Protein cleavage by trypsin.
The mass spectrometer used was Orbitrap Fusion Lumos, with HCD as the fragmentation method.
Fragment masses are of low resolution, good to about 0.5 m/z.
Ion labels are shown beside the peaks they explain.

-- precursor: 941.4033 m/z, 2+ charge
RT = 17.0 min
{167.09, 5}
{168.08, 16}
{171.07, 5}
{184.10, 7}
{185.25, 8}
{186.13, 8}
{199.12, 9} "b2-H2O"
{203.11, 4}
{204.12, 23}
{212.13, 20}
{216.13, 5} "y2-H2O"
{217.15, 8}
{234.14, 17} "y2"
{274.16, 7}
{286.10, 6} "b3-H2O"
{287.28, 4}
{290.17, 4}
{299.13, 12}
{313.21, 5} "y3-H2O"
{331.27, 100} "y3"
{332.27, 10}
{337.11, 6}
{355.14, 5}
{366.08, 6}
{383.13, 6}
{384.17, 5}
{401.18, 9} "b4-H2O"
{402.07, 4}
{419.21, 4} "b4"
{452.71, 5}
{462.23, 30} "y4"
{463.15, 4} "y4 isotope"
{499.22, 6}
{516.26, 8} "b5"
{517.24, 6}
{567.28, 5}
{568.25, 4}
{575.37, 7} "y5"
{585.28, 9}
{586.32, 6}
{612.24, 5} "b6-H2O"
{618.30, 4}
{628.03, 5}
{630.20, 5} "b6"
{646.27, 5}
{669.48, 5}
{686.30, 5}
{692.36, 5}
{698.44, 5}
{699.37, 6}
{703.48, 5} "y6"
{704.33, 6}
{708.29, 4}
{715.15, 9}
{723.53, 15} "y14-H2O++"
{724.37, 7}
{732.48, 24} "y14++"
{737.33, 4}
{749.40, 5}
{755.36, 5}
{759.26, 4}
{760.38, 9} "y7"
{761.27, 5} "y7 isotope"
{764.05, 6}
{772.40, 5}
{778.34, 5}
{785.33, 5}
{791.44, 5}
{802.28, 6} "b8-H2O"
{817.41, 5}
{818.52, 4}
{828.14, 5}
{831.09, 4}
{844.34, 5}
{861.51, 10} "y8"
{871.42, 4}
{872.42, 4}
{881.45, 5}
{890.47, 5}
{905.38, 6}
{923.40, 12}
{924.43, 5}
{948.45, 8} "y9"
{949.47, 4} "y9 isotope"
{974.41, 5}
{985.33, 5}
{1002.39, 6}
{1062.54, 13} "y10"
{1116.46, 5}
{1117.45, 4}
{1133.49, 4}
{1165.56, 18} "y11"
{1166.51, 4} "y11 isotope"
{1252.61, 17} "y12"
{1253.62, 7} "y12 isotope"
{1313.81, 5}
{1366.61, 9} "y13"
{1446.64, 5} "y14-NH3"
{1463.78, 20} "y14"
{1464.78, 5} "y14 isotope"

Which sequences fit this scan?
ESSDPNSCNSTGQLMPSK - confident

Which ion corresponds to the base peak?
The m/z 331.27 peak is y3, meaning the last 3 residues (PSK), charge 1+.

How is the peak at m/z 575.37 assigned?
m/z 575.37, ion y5, the last 5 residues (LMPSK), charge 1+.

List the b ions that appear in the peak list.
b4, b5 and b6.

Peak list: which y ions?
y2, y3, y4, y5, y6, y7, y8, y9, y10, y11, y12, y13 and y14.